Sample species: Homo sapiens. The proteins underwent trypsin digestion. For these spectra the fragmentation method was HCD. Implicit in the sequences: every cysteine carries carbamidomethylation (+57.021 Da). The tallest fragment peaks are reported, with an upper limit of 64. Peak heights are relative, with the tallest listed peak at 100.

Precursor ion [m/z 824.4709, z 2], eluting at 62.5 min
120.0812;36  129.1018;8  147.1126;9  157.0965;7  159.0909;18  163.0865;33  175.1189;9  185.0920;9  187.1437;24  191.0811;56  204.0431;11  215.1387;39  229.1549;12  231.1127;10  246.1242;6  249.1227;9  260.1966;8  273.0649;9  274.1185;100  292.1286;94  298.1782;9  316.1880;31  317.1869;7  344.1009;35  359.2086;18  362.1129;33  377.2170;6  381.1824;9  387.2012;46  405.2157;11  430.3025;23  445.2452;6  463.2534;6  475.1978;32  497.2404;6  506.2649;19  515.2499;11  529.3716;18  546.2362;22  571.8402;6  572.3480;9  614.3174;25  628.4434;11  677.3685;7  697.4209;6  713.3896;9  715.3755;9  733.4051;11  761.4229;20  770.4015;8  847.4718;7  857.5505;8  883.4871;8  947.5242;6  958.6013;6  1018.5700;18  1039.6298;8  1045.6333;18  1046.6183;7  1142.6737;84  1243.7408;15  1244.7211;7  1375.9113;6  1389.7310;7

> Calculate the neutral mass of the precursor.
It is 1646.927 Da, since (m/z − 1.00728) × 2 gives that value.

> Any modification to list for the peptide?
Yes, the following: carbamylation on the N-terminus.

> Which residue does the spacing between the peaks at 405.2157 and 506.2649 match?
The observed gap, 101.0492, agrees with the residue mass of threonine (T), 101.0477.

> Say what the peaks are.
* 274.1185 = b2-H2O
* 292.1286 = b2
* 1142.6737 = y11
* 191.0811 = b1
* 387.2012 = b3-H2O
* 215.1387 = int TI
* 120.0812 = imm(F)
* 163.0865 = a1
* 316.1880 = int TIT
* 614.3174 = int PSTTQV
* 187.1437 = int TI-CO
* 430.3025 = y4
* 506.2649 = b4
* 1045.6333 = y10
* 529.3716 = y5
* 1243.7408 = y12
* 515.2499 = int PSTTQ
* 405.2157 = b3
* 628.4434 = y6
* 147.1126 = y1
* 298.1782 = int TIT-H2O
* 185.0920 = int PS
* 260.1966 = y2
* 857.5505 = y8
* 129.1018 = y1-H2O
* 157.0965 = int VG
* 571.8402 = y11++
* 377.2170 = a3
* 958.6013 = y9

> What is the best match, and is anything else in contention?
(carb)-FTITPSTTQVVGILK
Posterior probability: 99%
Alternative assignments: -

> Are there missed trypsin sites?
Zero.

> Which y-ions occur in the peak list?
y1, y2, y4, y5, y6, y8, y9, y10, y11 and y12.

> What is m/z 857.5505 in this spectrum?
Peak at m/z 857.5505, assigned y8: the last 8 residues (TQVVGILK), charge 1+.

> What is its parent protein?
F-actin-capping protein subunit alpha-2 (CAPZA2, P47755), residues 179 to 193.